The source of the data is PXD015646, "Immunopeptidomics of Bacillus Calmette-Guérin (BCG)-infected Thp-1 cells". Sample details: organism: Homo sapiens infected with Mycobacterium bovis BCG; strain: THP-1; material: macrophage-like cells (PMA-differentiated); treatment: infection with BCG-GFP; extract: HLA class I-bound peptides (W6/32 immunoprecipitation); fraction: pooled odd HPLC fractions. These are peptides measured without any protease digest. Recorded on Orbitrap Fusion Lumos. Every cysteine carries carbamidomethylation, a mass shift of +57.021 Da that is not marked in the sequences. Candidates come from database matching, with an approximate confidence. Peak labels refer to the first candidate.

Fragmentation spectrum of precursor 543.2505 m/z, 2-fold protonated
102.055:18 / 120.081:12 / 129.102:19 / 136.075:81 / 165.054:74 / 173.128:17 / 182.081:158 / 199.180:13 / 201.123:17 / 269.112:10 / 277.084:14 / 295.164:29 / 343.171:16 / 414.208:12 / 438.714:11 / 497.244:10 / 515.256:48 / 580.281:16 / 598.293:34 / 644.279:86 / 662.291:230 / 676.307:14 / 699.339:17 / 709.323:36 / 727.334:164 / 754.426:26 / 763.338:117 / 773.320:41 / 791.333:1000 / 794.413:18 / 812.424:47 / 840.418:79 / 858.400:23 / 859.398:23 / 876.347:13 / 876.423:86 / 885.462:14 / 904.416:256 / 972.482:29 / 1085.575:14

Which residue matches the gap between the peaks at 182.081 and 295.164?
A gap of 113.083 fits leucine or isoleucine (L/I), residue mass 113.084.

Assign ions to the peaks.
y1 +Y 182.081
y2 +L 295.164
b3 +DAR 343.171
b4 +A 414.208
b5 +T 515.256
b6 +M(ox) 662.291
b7 +E 791.333
b8 +L 904.416
b5-H2O 497.244
b6-CH4SO 598.293
b6-H2O 644.279
b7-CH4SO 727.334
b7-H2O 773.320
b8-CH4SO 840.418
a7 763.338
a8 876.423
M(ox)E internal 277.084
Imm-E 102.055
Imm-Y 136.075

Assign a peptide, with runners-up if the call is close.
1) DARATM(ox)ELY, probability 0.99

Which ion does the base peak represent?
mz=791.333; ion=b7; description=the first 7 residues (DARATME), charge 1+

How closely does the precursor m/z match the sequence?
Against the calculated m/z of 543.2502, the error is +0.5 ppm.